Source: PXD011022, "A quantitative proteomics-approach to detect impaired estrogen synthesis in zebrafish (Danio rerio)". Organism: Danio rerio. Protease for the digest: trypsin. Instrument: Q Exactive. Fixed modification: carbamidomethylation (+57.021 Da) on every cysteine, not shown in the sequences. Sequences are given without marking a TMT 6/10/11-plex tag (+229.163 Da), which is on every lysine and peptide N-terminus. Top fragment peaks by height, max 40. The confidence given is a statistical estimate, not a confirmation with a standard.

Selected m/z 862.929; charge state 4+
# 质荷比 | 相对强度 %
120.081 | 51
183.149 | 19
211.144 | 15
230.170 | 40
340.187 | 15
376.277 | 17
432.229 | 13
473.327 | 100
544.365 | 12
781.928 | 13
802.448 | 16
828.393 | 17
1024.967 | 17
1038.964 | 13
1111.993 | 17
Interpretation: SDYMVGSYGPRPDEYEFLTPLEEAPK (prob. 60%)
Measured neutral mass: 3447.687 Da
Peak labels: 376.277 is y1; 473.327 is y2; 544.365 is y3; 802.448 is y5; 432.229 is b2; 1111.993 is b17^2+; 183.149 is int PL-CO; 211.144 is int PL; 340.187 is int PLE; 120.081 is imm. F; 230.170 is tag ion